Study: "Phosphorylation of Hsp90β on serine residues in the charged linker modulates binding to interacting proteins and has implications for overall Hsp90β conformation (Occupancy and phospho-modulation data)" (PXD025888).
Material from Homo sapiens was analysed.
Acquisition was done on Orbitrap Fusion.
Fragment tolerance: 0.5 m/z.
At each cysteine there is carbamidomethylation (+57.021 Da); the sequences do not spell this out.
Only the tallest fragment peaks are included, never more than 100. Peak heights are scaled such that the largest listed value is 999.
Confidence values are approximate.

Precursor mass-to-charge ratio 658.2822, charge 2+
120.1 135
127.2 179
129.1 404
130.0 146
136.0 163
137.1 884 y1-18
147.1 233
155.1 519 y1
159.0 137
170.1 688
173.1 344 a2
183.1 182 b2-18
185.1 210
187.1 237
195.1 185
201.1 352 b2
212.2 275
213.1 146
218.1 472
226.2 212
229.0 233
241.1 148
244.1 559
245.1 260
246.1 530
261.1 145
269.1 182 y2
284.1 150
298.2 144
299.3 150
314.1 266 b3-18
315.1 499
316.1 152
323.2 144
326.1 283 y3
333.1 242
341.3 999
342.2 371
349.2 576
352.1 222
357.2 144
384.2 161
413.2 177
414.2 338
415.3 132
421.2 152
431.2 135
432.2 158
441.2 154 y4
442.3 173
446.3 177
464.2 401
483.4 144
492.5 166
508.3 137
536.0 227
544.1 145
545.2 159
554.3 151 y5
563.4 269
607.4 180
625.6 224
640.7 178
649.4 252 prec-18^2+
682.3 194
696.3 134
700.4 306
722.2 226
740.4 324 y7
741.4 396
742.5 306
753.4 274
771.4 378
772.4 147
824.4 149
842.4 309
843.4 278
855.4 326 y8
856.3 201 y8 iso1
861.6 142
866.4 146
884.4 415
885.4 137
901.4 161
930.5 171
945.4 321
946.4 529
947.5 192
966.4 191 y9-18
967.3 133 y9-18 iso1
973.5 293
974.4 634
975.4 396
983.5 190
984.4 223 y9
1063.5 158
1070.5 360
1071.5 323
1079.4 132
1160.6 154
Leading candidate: EAMEDGEIDGNK[+8.0142]
ID confidence: 0.99
Mods: a heavy SILAC label on K12; Theoretical neutral mass: 1314.5489 Da; Precursor mass error: +0.7 ppm; Species: Homo sapiens; Neutral mass: 1314.550 Da